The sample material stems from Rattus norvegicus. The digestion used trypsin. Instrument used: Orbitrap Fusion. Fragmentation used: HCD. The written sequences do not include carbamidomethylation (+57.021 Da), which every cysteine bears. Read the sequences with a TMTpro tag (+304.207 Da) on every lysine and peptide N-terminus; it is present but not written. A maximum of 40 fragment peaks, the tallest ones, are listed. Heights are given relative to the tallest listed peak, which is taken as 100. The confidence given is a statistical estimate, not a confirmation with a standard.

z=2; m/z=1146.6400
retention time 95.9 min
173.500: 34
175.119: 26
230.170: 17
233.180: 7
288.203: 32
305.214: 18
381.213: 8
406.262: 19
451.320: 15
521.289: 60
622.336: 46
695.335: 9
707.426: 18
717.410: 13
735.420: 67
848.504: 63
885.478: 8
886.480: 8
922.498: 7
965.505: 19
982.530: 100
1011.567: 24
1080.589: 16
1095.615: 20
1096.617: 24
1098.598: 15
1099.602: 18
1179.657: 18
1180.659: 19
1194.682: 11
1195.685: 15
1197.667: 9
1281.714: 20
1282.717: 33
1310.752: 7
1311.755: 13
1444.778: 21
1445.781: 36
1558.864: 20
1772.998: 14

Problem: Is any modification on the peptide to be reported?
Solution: No modification to report.

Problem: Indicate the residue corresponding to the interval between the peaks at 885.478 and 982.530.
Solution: That is a gap of 97.052, so it matches proline (P) (residue mass 97.053).

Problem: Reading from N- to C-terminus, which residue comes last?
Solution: That is arginine (R).

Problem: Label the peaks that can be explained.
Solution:
175.119 → y1
288.203 → y2
885.478 → y8
982.530 → y9
1095.615 → y10
1194.682 → y11
1281.714 → y12
1444.778 → y13
406.262 → b1
521.289 → b2
622.336 → b3
735.420 → b4
848.504 → b5
1011.567 → b6
1098.598 → b7
1197.667 → b8
1310.752 → b9
965.505 → y9-17
717.410 → b4-18
1080.589 → b7-18
1179.657 → b8-18
707.426 → a4
381.213 → PPSV internal
305.214 → tag ion
886.480 → y8 iso1
1096.617 → y10 iso1
1099.602 → b7 iso1
1180.659 → b8-18 iso1
1195.685 → y11 iso1
1445.781 → y13 iso1

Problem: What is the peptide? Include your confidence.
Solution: TDTLLYSVLPPSVANELR - 99%

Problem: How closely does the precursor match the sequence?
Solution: Theory gives m/z 1146.6422; the error is then -1.9 ppm.

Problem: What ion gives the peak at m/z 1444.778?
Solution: m/z: 1444.778 | Ion: y13 | Description: the last 13 residues (YSVLPPSVANELR), charge 1+

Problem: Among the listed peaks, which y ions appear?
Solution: y1, y2, y8, y9, y10, y11, y12 and y13.